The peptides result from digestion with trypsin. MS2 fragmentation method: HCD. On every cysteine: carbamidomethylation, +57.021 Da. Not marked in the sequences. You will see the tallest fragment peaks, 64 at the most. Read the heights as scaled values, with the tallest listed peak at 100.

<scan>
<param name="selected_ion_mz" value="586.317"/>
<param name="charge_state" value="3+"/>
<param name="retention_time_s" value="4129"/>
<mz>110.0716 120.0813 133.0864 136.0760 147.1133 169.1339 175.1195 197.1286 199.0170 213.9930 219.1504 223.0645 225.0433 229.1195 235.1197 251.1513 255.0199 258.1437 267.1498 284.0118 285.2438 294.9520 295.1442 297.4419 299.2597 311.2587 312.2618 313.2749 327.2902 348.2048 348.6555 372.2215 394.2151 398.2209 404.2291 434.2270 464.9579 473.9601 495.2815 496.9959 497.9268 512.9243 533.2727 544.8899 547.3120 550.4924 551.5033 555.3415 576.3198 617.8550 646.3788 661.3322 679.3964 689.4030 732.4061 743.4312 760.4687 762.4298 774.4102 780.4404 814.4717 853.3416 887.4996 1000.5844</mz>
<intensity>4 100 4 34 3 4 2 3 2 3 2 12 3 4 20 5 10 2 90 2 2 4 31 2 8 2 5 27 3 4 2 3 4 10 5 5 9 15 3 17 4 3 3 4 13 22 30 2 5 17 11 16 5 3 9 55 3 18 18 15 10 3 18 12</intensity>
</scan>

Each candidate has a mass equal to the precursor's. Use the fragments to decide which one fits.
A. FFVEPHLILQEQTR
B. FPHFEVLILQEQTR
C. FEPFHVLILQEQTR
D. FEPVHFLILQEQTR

Which one? A, FFVEPHLILQEQTR. How many b and y ions does each candidate match? 10 for A, 7 for B, 7 for C and 7 for D.

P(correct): 0.99
Peak assignments: imm(H) (110.0716); imm(F) (120.0813); y1 (175.1195); int. VE (229.1195); int. PH (235.1197); int. HL (251.1513); a2 (267.1498); b2 (295.1442); int. PHL (348.2048); b3 (394.2151); y3 (404.2291); y4 (533.2727); y10^2 (617.8550); y5 (661.3322); b12-H2O^2 (732.4061); y6 (774.4102); y7 (887.4996); y8 (1000.5844)